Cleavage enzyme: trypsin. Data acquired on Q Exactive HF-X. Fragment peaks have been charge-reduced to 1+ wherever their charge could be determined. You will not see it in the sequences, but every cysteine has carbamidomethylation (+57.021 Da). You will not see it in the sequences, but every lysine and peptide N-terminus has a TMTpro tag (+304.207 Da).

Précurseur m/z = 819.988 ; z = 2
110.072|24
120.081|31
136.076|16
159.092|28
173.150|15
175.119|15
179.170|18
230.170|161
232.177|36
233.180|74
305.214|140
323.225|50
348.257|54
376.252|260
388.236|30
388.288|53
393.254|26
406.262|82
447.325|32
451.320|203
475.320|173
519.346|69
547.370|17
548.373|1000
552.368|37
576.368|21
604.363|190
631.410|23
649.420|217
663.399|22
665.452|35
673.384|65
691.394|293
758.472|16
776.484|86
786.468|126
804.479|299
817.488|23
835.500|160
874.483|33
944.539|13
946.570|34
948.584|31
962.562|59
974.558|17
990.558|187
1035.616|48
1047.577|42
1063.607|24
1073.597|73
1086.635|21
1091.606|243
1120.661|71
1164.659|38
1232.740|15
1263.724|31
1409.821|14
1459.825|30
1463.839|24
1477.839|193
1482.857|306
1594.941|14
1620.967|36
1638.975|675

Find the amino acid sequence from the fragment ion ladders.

Precursor m/z 819.988 at 2+ works out to 1637.961 Da neutral mass.

y series, reading in from the C-terminus, initial value water plus a proton (19.018):
y1 451.320: +432.302 = K(+304.21)
y2 548.373: +97.053 = P
y3 649.420: +101.047 = T
y4 835.500: +186.080 = W
y5 948.584: +113.084 = L/I
y6 1035.616: +87.032 = S
y7 1164.659: +129.043 = E
y8 1263.724: +99.065 = V
Delta (MH+ - last y): 375.24 = A with the terminal +304.21

b ions in order from the N-terminus, measured from a proton (1.007):
b1 376.252: +375.245 = A with the terminal +304.21
b2 475.320: +99.068 = V
b3 604.363: +129.043 = E
b4 691.394: +87.031 = S
b5 804.479: +113.085 = L/I
b6 990.558: +186.079 = W
b7 1091.606: +101.048 = T
From the last b ion to the whole peptide (MH+ - H2O): 529.35 = a gap (could be K(+304.21) + P, in either order)

Answer: the peptide is AVESIWTPK, with calculated mass 1637.964 Da. The mass differences alone cannot distinguish L from I.

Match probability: 0.99
Fragment assignments: y1 = 451.320, y2 = 548.373, y3 = 649.420, y4 = 835.500, y5 = 948.584, y6 = 1035.616, y7 = 1164.659, y8 = 1263.724, b1 = 376.252, b2 = 475.320, b3 = 604.363, b4 = 691.394, b5 = 804.479, b6 = 990.558, b7 = 1091.606, y3-H2O = 631.410, y4-H2O = 817.488, b4-H2O = 673.384, b5-H2O = 786.468, b7-H2O = 1073.597, a1 = 348.257, a2 = 447.325, a3 = 576.368, a4 = 663.399, a5 = 776.484, a6 = 962.562, a7 = 1063.607, precursor = 1638.975, immonium W = 159.092, whole tag = 305.214